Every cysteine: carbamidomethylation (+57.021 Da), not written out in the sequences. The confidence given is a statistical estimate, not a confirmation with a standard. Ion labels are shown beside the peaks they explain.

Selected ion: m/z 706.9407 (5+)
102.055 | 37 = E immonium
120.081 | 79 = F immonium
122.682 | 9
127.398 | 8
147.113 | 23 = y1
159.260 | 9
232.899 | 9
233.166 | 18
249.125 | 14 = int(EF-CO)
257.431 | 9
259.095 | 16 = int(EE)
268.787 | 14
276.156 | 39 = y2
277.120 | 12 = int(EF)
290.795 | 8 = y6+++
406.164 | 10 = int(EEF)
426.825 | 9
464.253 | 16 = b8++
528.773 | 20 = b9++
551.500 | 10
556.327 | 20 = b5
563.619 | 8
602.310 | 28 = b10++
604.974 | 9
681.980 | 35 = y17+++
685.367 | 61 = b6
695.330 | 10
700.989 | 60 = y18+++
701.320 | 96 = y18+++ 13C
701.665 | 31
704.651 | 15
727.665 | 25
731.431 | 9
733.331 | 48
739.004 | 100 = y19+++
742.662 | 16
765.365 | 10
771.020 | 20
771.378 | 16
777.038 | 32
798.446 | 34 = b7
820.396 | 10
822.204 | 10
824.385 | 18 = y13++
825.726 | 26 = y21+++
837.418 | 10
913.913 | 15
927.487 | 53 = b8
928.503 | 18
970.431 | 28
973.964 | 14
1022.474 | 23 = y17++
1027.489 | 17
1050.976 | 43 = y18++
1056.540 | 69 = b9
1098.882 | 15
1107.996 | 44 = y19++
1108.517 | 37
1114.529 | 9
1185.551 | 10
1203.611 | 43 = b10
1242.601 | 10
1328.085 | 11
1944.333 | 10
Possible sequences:
  TNRLAELEEFINGPNNAHIQQVGDRCYDEK: 90%
Chemical formula: C149H232N46O52S
Theoretical neutral mass: 3529.6644 Da
Precursor error: +0.8 ppm
Explained intensity: 65%
Backbone bonds with an ion: 13 of 29
Protein: Clathrin heavy chain 1 (CLTC, Q00610)
Residues: 1180-1209
Organism: Homo sapiens
Precursor neutral mass: 3529.667 Da

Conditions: Sample species: Homo sapiens. Digestion enzyme: trypsin. Method used for fragmentation: HCD.